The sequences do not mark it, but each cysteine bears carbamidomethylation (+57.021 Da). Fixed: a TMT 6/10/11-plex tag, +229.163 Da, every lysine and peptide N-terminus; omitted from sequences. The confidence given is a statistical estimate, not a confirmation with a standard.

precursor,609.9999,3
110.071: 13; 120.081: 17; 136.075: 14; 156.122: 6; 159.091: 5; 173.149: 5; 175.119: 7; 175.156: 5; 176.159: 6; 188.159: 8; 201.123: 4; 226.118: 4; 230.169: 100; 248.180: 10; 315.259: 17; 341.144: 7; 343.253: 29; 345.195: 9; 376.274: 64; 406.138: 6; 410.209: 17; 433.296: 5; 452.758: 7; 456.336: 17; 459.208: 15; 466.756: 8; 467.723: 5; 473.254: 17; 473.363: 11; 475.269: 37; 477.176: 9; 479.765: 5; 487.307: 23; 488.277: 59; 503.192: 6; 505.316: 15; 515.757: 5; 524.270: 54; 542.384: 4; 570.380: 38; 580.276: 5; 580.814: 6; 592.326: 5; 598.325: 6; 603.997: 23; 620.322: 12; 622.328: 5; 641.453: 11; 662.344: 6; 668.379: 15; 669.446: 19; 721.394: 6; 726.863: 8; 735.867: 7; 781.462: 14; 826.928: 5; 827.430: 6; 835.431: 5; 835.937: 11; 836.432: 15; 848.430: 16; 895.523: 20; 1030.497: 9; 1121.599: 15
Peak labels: {"376.27": "y1", "505.32": "y2", "668.38": "y3", "781.46": "y4", "467.72": "y5++", "580.28": "y7++", "343.25": "b1", "456.34": "b2", "570.38": "b3", "669.45": "b4", "487.31": "y2-H2O", "459.21": "y5-NH3++", "1030.50": "b7-NH3", "315.26": "a1", "542.38": "a3", "641.45": "a4", "604.00": "precursor-H2O+++", "136.08": "immonium Y", "230.17": "cleaved tag"}
Sequence: ILNVPQDLYEK + a calcium ion in place of two protons (+37.947 Da) (site open)
Probability: 0.90
From protein: Acetyl-CoA carboxylase 1 (Acaca, Q5SWU9)

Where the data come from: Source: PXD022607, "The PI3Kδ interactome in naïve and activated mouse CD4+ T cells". The sample comes from Mus musculus. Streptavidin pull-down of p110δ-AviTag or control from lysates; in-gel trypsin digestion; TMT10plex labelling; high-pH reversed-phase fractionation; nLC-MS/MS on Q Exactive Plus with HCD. Conditions of this sample: material: CD4+ T cell blasts; extract: streptavidin affinity purification; mixed: p110δ-AviTag vs control pull-down, unstimulated vs TCR-stimulated. The proteins underwent trypsin digestion. Data were collected with HCD fragmentation on Q Exactive Plus.